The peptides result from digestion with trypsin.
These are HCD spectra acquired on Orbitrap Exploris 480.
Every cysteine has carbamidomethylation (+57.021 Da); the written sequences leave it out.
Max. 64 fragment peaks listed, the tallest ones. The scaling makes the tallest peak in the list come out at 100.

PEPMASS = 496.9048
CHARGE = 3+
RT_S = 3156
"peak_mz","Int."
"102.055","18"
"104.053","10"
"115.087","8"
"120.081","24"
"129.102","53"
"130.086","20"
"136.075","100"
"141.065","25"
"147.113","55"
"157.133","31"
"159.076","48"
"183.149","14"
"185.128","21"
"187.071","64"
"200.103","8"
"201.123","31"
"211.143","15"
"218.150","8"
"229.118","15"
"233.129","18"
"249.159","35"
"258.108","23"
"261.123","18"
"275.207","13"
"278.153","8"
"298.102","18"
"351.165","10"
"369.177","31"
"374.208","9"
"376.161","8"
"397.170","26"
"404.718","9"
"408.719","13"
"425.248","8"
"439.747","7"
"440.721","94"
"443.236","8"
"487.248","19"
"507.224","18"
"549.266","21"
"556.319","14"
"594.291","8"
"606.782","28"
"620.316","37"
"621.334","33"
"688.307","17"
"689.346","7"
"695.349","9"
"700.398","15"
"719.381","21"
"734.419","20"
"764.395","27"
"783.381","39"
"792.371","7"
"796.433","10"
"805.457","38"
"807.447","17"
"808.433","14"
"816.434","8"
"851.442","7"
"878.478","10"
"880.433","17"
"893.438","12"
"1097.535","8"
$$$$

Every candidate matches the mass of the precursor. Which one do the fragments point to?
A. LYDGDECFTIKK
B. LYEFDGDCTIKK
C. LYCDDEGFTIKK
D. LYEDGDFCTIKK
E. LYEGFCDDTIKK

The answer is A.

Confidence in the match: confident, 99%
Explained peaks: 147.113 -> y1 +K, 275.207 -> y2 +K, 796.433 -> y6, 1097.535 -> y9 +GDE, 549.266 -> y9 2+, 606.782 -> y10 2+ +D, 688.307 -> y11 2+ +Y, 129.102 -> y1-H2O, 130.086 -> y1-NH3, 249.159 -> a2, 102.055 -> imm(E), 120.081 -> imm(F), 136.075 -> imm(Y)
Further peaks fit a co-eluting peptide: GEALNNFVK (2+), giving 187.071 -> b2, 258.108 -> b3, 621.334 -> y5, 734.419 -> y6, 805.457 -> y7